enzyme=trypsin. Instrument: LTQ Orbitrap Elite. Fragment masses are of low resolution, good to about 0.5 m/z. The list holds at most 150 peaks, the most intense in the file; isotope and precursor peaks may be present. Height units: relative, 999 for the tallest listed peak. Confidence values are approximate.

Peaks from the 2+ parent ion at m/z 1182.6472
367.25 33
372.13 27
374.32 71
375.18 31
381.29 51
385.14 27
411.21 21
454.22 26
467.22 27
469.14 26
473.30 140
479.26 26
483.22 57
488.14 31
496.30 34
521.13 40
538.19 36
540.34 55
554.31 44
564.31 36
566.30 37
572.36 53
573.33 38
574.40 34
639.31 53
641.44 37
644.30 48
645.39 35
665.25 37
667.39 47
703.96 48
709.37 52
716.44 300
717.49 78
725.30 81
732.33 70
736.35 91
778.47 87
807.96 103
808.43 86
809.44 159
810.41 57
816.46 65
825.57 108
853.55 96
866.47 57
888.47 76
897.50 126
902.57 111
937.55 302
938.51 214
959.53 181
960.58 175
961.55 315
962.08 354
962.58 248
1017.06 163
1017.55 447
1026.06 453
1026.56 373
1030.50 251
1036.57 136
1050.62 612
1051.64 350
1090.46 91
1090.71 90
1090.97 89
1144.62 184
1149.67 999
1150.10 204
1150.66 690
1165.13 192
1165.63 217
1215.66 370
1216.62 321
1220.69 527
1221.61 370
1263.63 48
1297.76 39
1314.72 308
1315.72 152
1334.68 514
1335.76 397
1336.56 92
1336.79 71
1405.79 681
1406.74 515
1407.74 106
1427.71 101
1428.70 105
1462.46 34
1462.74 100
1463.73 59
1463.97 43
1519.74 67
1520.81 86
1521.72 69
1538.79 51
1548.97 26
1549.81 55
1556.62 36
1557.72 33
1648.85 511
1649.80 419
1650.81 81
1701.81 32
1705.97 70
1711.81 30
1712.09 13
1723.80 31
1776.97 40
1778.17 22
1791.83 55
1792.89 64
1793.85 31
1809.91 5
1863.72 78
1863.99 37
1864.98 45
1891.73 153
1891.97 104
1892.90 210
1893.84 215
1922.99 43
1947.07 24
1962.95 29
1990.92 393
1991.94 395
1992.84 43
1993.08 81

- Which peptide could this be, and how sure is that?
  * AIEEPLRQIVANAGGEGSVVLNK - confident

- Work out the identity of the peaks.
  374.32: y3
473.30: y4
540.34: b5
554.31: y5-H2O
572.36: y5
641.44: y6-H2O
716.44: y7
717.49: y7 M+1
778.47: y16++
809.44: b7
810.41: b7 M+1
853.55: b17++
902.57: y9
937.55: b8
938.51: b8 M+1
959.53: y10
961.55: y19++
1017.06: y20-H2O++
1026.06: y20++
1030.50: y11
1050.62: b9
1051.64: b9 M+1
1090.46: y21++
1144.62: y12
1149.67: b10
1215.66: y13
1216.62: y13 M+1
1220.69: b11
1221.61: b11 M+1
1297.76: y14-NH3
1314.72: y14
1315.72: y14 M+1
1334.68: b12
1335.76: b12 M+1
1405.79: b13
1406.74: b13 M+1
1427.71: y15
1428.70: y15 M+1
1462.74: b14
1463.73: b14 M+1
1519.74: b15
1538.79: y16-NH3
1648.85: b16
1649.80: b16 M+1
1705.97: b17
1712.09: y17
1792.89: b18
1793.85: b18 M+1
1863.99: a19
1891.97: b19
1990.92: b20
1991.94: b20 M+1

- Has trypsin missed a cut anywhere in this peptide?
  The missed-cleavage count is 1, with no cut after R7.